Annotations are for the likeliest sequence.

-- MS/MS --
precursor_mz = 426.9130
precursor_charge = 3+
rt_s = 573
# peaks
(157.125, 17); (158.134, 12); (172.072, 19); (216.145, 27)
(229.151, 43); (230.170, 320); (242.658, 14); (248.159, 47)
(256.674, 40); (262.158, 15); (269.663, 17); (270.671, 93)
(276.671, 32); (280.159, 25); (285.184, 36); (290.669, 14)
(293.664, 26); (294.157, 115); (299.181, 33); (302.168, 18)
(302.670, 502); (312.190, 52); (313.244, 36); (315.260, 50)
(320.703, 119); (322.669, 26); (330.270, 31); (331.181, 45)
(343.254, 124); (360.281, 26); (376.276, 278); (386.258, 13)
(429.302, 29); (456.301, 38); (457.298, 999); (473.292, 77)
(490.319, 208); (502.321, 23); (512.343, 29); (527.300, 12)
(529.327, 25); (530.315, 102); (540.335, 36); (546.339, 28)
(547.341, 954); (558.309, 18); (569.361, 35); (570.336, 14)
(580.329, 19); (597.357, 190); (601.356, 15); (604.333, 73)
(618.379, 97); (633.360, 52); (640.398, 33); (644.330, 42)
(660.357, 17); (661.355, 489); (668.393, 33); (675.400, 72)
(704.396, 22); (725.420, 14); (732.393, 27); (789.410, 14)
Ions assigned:
ion	m/z
y1 +K[TMT6plex]	376.276
y2 +N	490.319
y3 +G	547.341
y4 +A	618.379
y5 +G	675.400
b1 +[TMT6plex]-I	343.254
b2 +N	457.298
b3 +M[Oxidation]	604.333
b4 +G	661.355
b5 +A	732.393
b6 +G	789.410
y2-NH3	473.292
y3-H2O	529.327
y3-NH3	530.315
y4-NH3	601.356
b3-CH4SO	540.335
b4-CH4SO	597.357
b4-NH3	644.330
b5-CH4SO	668.393
b6-CH4SO	725.420
a1	315.260
a2	429.302
a4	633.360
a5	704.396
internal GN	172.072
cleaved tag	230.170
Top candidate: [TMT6plex]-INM[Oxidation]GAGNK[TMT6plex]
Certainty: almost certain, 99%
Calculated monoisotopic mass: 1277.7168 Da; Mass error: +0.3 ppm; Matched intensity: 71%; Protein: Vegetative cell wall protein gp1 (GP1, Q9FPQ6); Organism: Chlamydomonas reinhardtii

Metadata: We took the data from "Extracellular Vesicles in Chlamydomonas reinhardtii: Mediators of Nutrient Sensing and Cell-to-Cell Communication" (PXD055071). The sample is from Chlamydomonas reinhardtii. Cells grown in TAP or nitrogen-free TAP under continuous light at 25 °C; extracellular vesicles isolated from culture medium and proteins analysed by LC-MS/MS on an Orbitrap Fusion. The sample: material: extracellular vesicles from culture medium. Cleaved with trypsin. Acquired on Orbitrap Fusion with HCD.